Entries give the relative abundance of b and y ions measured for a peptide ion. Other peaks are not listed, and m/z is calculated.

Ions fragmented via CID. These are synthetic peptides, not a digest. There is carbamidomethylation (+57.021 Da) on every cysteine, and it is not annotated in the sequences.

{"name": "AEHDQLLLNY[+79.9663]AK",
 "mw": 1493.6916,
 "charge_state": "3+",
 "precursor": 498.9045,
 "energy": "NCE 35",
 "peakList": [[461.180, 100, "y3"], [688.307, 97, "y5"], [575.223, 87, "y4"], [404.203, 81, "b7^2"], [344.657, 49, "y5^2"], [807.400, 39, "b7"], [694.315, 31, "b6"], [401.199, 22, "y6^2"], [347.661, 14, "b6^2"], [639.282, 14, "b10^2"], [801.391, 10, "y6"], [288.115, 6, "y4^2"], [453.173, 6, "b4"], [581.231, 6, "b5"], [517.767, 5, "b9^2"], [647.813, 5, "y10^2"], [218.150, 4, "y2"], [457.741, 4, "y7^2"], [920.484, 4, "b8"], [201.087, 3, "b2"], [227.090, 3, "b4^2"], [674.800, 3, "b11^2"], [147.113, 2, "y1"], [338.146, 2, "b3"], [521.770, 2, "y8^2"]]}

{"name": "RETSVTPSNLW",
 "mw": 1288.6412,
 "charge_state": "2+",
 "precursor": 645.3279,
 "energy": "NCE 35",
 "peakList": [[543.283, 100, "b10^2"], [674.347, 82, "b6"], [616.309, 72, "y5"], [573.299, 39, "b5"], [1085.559, 36, "b10"], [717.357, 33, "y6"], [972.474, 12, "b9"], [205.097, 8, "y1"], [318.181, 5, "y2"], [486.741, 5, "b9^2"], [474.231, 2, "b4"], [858.432, 2, "b8"], [387.199, 1, "b3"]]}

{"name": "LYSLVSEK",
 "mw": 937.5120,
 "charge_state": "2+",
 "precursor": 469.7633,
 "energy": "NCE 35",
 "peakList": [[662.372, 100, "y6"], [277.155, 29, "b2"], [663.371, 28, "b6"], [363.187, 7, "y3"], [462.256, 7, "y4"], [825.435, 7, "y7"], [364.187, 5, "b3"], [575.340, 5, "y5"], [576.339, 3, "b5"]]}

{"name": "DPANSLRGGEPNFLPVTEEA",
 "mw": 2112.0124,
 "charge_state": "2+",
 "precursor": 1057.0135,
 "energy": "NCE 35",
 "peakList": [[1468.718, 100, "b14"], [645.309, 60, "y6"], [997.470, 60, "b10"], [1116.557, 48, "y10"], [1012.490, 24, "b19^2"], [1355.634, 19, "b13"], [758.393, 14, "y7"], [1664.839, 10, "b16"], [947.968, 9, "b18^2"], [754.384, 7, "b7"], [883.447, 6, "b17^2"], [1359.643, 6, "y13"], [832.923, 5, "b16^2"], [999.500, 5, "y19^2"], [868.427, 4, "b9"], [1208.565, 4, "b12"], [1515.744, 4, "y14"], [449.188, 3, "y4"], [734.863, 3, "b14^2"], [783.389, 2, "b15^2"], [811.406, 2, "b8"], [905.461, 2, "y8"], [915.455, 2, "y17^2"], [950.974, 2, "y18^2"], [1094.522, 2, "b11"], [1245.600, 2, "y11"], [598.283, 1, "b6"], [1019.504, 1, "y9"], [1302.621, 1, "y12"], [1715.860, 1, "y16"], [1765.887, 1, "b17"]]}

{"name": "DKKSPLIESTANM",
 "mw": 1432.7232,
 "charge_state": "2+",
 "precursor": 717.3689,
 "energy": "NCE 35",
 "peakList": [[642.843, 100, "b12^2"], [652.261, 91, "y6"], [782.477, 80, "b7"], [659.855, 56, "y12^2"], [911.520, 44, "b8"], [975.482, 38, "y9"], [1170.636, 34, "b11"], [669.393, 22, "b6"], [459.256, 21, "b4"], [585.822, 19, "b11^2"], [1190.609, 19, "y11"], [765.345, 16, "y7"], [264.101, 15, "y2"], [998.552, 13, "b9"], [523.218, 12, "y5"], [1062.514, 12, "y10"], [1099.599, 12, "b10"], [372.224, 10, "b3"], [436.186, 6, "y4"], [550.303, 6, "b10^2"], [244.129, 5, "b2"], [335.138, 5, "y3"], [878.429, 4, "y8"], [556.309, 3, "b5"], [595.808, 2, "y11^2"], [1284.679, 2, "b12"], [391.742, 1, "b7^2"]]}

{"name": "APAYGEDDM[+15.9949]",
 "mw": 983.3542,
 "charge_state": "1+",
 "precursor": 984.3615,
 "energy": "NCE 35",
 "peakList": [[819.316, 100, "b8"], [745.234, 83, "y6"], [704.289, 46, "b7"], [582.171, 29, "y5"], [816.272, 26, "y7"], [589.262, 25, "b6"], [913.324, 16, "y8"], [396.107, 6, "y3"], [460.219, 5, "b5"], [403.198, 4, "b4"], [281.080, 1, "y2"]]}

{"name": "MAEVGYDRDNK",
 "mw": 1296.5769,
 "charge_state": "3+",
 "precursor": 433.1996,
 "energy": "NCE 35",
 "peakList": [[548.257, 100, "y9^2"], [583.775, 82, "y10^2"], [483.736, 21, "y8^2"], [519.221, 18, "b9^2"], [261.156, 17, "y2"], [203.085, 13, "b2"], [332.127, 7, "b3"], [532.284, 2, "y4"], [576.243, 2, "b10^2"], [266.646, 1, "y4^2"]]}

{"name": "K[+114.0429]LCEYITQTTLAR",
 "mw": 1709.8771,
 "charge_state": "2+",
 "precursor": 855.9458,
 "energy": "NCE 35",
 "peakList": [[790.442, 100, "y7"], [1355.662, 76, "y11"], [903.526, 56, "y8"], [1066.589, 51, "y9"], [921.450, 47, "b6"], [1195.632, 36, "y10"], [561.336, 33, "y5"], [689.394, 29, "y6"], [808.366, 27, "b5"], [356.229, 21, "b2"], [676.829, 19, "b10^2"], [516.260, 18, "b3"], [1150.556, 18, "b8"], [645.302, 17, "b4"], [460.288, 16, "y4"], [1022.498, 16, "b7"], [1465.736, 12, "b11"], [1251.604, 11, "b9"], [1536.773, 10, "b12"], [678.335, 8, "y11^2"], [359.240, 7, "y3"], [1352.651, 6, "b10"], [1468.746, 5, "y12"], [246.156, 3, "y2"], [461.229, 3, "b6^2"], [452.267, 2, "y8^2"], [598.320, 1, "y10^2"], [733.371, 1, "b11^2"]]}